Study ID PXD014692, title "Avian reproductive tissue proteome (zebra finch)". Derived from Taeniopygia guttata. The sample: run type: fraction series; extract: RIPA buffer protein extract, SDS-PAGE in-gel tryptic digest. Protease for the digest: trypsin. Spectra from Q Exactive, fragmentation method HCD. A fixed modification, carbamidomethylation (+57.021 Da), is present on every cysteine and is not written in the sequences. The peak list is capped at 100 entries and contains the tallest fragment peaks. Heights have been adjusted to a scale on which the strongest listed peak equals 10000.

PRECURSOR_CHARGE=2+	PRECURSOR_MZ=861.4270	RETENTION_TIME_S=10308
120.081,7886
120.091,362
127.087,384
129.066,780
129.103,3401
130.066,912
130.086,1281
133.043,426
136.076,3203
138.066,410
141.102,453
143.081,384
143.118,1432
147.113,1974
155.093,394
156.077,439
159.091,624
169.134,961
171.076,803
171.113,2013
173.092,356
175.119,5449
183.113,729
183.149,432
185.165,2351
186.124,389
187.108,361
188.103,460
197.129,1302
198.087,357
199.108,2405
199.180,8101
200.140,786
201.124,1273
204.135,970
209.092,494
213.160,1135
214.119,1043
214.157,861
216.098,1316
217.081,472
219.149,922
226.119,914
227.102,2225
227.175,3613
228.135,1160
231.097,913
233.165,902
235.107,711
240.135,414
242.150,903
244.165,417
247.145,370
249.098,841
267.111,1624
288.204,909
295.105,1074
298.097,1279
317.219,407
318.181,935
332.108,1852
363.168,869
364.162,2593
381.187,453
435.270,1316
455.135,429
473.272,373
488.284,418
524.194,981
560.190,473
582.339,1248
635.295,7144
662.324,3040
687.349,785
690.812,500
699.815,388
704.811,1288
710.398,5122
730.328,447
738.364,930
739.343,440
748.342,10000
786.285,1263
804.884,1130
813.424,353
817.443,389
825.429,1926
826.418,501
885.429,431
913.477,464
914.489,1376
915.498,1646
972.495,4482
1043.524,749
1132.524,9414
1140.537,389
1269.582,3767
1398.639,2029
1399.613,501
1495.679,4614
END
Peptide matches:
1. LLPEHCFDQFFLR (firm, 99%)
Calculated monoisotopic mass: 1720.8395 Da
Precursor error: -0.1 ppm
Matched intensity: 59%
Source protein: Solute carrier family 66 member 3 (A0A674HI34)
Protein's organism: Taeniopygia guttata
Order not fixed by the main ion series: none
Labelled peaks:
| m/z | ion |
|---|---|
| 175.119 | y1 |
| 288.204 | y2 |
| 435.270 | y3 |
| 582.339 | y4 |
| 710.398 | y5 |
| 825.429 | y6 |
| 972.495 | y7 |
| 1132.524 | y8 |
| 1269.582 | y9 |
| 635.295 | y9^2 |
| 699.815 | y10^2 |
| 1495.679 | y11 |
| 748.342 | y11^2 |
| 804.884 | y12^2 |
| 227.175 | b2 |
| 690.812 | y10-18^2 |
| 739.343 | y11-18^2 |
| 199.180 | a2 |
| 199.108 | PE-28 internal |
| 209.092 | PE-18 internal |
| 227.102 | PE internal |
| 249.098 | EH-18 internal |
| 267.111 | EH internal |
| 298.097 | HC internal |
| 364.162 | PEH internal |
| 524.194 | PEHC internal |
| 560.190 | HCFD internal |
| 786.285 | PEHCFD internal |
| 120.081 | imm F |
| 133.043 | imm C(cam) |